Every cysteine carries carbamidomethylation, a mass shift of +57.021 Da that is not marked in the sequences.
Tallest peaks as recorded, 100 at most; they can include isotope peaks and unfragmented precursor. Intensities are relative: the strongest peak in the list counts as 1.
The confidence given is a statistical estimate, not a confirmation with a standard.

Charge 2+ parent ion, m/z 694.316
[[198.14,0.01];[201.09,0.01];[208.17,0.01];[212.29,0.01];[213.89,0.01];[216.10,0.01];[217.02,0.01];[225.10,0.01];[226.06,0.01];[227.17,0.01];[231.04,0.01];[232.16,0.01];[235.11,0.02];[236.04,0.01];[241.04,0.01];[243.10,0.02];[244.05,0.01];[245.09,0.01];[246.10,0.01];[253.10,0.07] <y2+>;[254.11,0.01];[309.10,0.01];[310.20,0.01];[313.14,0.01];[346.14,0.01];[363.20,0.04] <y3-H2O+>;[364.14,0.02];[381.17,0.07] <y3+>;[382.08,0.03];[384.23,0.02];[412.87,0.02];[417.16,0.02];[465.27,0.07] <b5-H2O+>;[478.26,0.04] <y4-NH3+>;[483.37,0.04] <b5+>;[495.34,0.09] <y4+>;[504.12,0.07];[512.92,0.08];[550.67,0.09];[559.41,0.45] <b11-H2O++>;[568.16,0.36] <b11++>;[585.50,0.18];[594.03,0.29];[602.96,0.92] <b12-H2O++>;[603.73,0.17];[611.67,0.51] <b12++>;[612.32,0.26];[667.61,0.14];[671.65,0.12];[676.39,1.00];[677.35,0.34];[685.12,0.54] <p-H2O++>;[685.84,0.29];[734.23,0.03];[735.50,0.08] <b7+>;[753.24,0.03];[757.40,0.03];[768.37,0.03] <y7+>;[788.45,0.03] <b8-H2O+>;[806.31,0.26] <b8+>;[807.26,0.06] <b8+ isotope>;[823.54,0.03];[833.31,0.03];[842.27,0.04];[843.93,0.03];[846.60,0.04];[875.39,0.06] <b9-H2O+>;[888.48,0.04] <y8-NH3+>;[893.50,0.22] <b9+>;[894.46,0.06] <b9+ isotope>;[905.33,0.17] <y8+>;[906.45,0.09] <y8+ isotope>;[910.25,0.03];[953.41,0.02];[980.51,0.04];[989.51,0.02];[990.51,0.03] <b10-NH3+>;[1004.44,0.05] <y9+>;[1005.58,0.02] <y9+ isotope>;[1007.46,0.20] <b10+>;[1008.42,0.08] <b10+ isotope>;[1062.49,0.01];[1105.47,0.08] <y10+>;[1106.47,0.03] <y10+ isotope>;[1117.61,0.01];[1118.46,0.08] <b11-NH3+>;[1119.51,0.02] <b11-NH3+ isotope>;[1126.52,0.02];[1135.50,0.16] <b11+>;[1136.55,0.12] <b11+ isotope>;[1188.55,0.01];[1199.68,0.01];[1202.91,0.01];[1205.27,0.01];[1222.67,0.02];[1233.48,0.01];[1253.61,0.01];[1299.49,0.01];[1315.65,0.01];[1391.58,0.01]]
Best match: GPQTVHDASNQSF
Match confidence: secure
Other possibilities: none found
Mods: none; Calculated mass: 1386.6164 Da; Share of listed intensity explained: 58%; Bonds covered: 10 of 12; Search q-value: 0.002; Measured neutral mass: 1386.617 Da; Specificity: one end was not made by the enzyme

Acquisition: The sample derives from Arabidopsis thaliana. Digestion: trypsin. Instrument | LTQ Orbitrap Velos. Fragment tolerance: 0.5 m/z.